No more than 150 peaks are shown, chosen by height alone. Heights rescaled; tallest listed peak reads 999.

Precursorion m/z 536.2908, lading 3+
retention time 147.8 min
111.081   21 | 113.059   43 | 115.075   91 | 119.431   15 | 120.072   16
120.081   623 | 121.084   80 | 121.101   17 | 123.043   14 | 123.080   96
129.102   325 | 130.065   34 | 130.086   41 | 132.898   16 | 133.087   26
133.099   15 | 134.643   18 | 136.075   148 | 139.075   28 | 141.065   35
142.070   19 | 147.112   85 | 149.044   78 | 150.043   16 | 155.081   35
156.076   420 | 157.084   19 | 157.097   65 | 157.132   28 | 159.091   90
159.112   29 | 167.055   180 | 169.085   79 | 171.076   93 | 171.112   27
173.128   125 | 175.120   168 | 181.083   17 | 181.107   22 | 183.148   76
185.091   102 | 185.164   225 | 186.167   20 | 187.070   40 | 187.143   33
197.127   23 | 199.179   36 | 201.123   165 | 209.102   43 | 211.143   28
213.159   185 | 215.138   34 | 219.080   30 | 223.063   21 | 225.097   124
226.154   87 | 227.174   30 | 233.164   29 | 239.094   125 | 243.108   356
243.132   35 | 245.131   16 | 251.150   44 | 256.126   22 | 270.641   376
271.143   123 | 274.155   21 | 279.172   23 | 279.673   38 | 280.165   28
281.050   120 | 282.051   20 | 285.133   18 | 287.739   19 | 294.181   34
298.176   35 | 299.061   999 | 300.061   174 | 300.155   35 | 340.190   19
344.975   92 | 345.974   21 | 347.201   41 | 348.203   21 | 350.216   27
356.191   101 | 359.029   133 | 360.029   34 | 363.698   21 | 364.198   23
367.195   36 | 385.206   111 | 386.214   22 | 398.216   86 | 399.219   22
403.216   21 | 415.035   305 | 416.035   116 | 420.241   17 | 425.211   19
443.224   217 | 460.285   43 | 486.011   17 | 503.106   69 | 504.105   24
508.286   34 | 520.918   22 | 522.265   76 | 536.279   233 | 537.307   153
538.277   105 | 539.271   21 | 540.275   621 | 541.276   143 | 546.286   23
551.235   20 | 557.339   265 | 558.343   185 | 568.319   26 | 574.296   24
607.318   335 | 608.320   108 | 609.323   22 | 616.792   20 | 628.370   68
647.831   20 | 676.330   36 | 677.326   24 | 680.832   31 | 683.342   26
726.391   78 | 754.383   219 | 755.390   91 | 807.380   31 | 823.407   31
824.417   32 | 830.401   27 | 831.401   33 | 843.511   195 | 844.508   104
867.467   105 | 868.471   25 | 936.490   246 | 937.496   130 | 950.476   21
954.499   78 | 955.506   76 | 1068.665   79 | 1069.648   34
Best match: ADIVHAFLSIPSLSH - very high, 99%
Mods: none
Calculated monoisotopic mass: 1605.8515 Da
Mass error: -0.6 ppm
Cleavages seen: 11 of 14
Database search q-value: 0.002
Peptide ends: one end was not made by the enzyme
Residues the ladder does not order: A1-D2, V4-A6
What each peak is: 156.076 (y1+), 243.108 (y2+), 356.191 (y3+), 443.224 (y4+), 540.275 (y5+), 270.641 (y5++), 187.070 (b2+), 300.155 (b3+), 607.318 (b6+), 754.383 (b7+), 867.467 (b8+), 954.499 (b9+), 726.391 (b14++), 225.097 (y2-H2O+), 425.211 (y4-H2O+), 522.265 (y5-H2O+), 936.490 (b9-H2O+), 280.165 (internal SIP-H2O), 298.176 (internal SIP), 350.216 (internal IVH), 385.206 (internal SIPS), 120.081 (F immonium), 121.084 (F immonium iso1), 271.143 (y5++ iso1), 386.214 (internal SIPS iso1), 541.276 (y5+ iso1), 608.320 (b6+ iso1), 609.323 (b6+ iso2), 755.390 (b7+ iso1), 868.471 (b8+ iso1), 937.496 (b9-H2O+ iso1), 955.506 (b9+ iso1)

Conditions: The sample derives from Mus musculus. Recorded for this sample: material: whole brain; genotype: wild type (Grb2 fl/fl control). Enzyme: trypsin. Instrument: Q Exactive Plus (fragmentation by HCD).